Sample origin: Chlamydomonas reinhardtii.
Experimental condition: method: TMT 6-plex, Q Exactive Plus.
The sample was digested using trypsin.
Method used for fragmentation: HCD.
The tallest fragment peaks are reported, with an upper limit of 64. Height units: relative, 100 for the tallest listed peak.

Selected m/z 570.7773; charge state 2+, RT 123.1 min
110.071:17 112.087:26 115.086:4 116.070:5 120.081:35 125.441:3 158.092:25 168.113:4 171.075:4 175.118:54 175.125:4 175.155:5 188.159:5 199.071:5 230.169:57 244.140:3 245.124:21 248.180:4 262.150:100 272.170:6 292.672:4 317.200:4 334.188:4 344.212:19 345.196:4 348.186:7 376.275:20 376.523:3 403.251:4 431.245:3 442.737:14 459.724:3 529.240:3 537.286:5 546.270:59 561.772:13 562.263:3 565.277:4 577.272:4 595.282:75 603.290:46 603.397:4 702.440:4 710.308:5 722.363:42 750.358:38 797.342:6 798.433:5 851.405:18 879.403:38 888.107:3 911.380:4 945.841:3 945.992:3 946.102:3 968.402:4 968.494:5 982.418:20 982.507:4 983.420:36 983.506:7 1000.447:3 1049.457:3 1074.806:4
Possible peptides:
1. [TMT6plex]-NSN[Deamidated]GFESR, probability 99%
Molecular formula: C44[13C]4H74N13[15N]O18 | Theoretical neutral mass: 1139.5410 Da | Error: -0.8 ppm | Explained intensity: 73% | Source protein: Uncharacterized protein (CHLRE_16g657550v5, A0A2K3CTA4) | Protein positions: 462-469 | Organism: Chlamydomonas reinhardtii
Annotation: 112.087: imm(R-NH3); 120.081: imm(F); 158.092: y1-NH3; 175.118: y1; 230.169: whole tag; 244.140: y2-H2O; 245.124: y2-NH3; 262.150: y2; 344.212: b1; 403.251: a2; 431.245: b2; 529.240: b3-NH3; 546.270: b3; 561.772: precursor-H2O^2; 562.263: precursor-NH3^2; 577.272: y5-H2O; 595.282: y5; 603.290: b4; 710.308: y6; 722.363: a5; 750.358: b5; 797.342: y7; 851.405: a6; 879.403: b6